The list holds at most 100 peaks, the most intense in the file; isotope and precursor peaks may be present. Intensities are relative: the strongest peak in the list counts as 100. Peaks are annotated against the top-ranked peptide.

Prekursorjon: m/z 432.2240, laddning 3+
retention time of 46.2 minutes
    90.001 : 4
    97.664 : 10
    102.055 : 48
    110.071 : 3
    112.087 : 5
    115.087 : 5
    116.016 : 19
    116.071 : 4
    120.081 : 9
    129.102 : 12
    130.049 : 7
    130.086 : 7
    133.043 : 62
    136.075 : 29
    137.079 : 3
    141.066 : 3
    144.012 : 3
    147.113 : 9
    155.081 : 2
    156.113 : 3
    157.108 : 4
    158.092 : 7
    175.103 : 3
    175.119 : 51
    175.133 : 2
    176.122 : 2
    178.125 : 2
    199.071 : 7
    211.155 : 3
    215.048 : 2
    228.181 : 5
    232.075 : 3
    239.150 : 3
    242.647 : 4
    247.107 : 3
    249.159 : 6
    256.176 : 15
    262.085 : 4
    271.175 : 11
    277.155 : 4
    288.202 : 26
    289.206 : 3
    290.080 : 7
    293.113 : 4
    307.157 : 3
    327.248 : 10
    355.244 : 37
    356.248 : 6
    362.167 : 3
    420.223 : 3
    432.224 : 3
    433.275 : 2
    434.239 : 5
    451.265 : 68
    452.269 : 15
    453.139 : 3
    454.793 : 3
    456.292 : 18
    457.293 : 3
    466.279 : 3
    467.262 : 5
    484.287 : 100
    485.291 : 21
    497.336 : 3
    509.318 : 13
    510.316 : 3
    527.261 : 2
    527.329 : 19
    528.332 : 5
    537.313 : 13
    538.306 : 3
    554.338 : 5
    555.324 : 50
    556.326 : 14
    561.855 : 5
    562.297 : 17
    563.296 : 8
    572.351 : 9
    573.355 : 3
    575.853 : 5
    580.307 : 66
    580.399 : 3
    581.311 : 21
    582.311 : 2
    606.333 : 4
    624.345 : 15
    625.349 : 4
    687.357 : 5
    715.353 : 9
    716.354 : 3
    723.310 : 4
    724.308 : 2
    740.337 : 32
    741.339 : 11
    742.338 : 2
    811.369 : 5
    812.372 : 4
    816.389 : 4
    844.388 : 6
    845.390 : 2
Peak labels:
m/z 175.119: y1
m/z 288.202: y2
m/z 451.265: y3
m/z 580.307: y4
m/z 740.337: y5
m/z 811.369: y6
m/z 256.176: b2
m/z 355.244: b3
m/z 178.125: b3++
m/z 484.287: b4
m/z 242.647: b4++
m/z 555.324: b5
m/z 715.353: b6
m/z 844.388: b7
m/z 157.108: y1-H2O
m/z 158.092: y1-NH3
m/z 271.175: y2-NH3
m/z 434.239: y3-NH3
m/z 562.297: y4-H2O
m/z 723.310: y5-NH3
m/z 239.150: b2-NH3
m/z 120.081: b2-NH3++
m/z 466.279: b4-H2O
m/z 467.262: b4-NH3
m/z 537.313: b5-H2O
m/z 228.181: a2
m/z 327.248: a3
m/z 456.292: a4
m/z 527.329: a5
m/z 687.357: a6
m/z 432.224: precursor+++
m/z 232.075: internal-AC[Carbamidomethyl]
m/z 249.159: internal-YL-CO
m/z 262.085: internal-C[Carbamidomethyl]E-CO
m/z 277.155: internal-YL
m/z 290.080: internal-C[Carbamidomethyl]E
m/z 293.113: internal-EY
m/z 453.139: internal-C[Carbamidomethyl]EY
m/z 102.055: immonium E
m/z 112.087: immonium R-NH3
m/z 133.043: immonium C(cam)
m/z 136.075: immonium Y
m/z 137.079: immonium Y isotope
m/z 176.122: y1 isotope
m/z 289.206: y2 isotope
m/z 356.248: b3 isotope
m/z 452.269: y3 isotope
m/z 457.293: a4 isotope
m/z 485.291: b4 isotope
m/z 528.332: a5 isotope
m/z 556.326: b5 isotope
m/z 563.296: y4-H2O isotope
m/z 581.311: y4 isotope
m/z 582.311: y4 2nd isotope
m/z 716.354: b6 isotope
m/z 724.308: y5-NH3 isotope
m/z 741.339: y5 isotope
m/z 742.338: y5 2nd isotope
m/z 812.372: y6 isotope
m/z 845.390: b7 isotope
Likeliest peptide: RVVEAC[Carbamidomethyl]EYLR (99%)
Modified residues: carbamidomethylation on C6
Theoretical neutral mass: 1293.6500 Da
Matched intensity: 82%
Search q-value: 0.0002
Neutral mass: 1293.650 Da

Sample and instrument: Conditions of this sample: organism: Homo sapiens; material: dental calculus (archaeological). The peptides result from digestion with trypsin. How were the spectra acquired? On Q Exactive Plus, using HCD.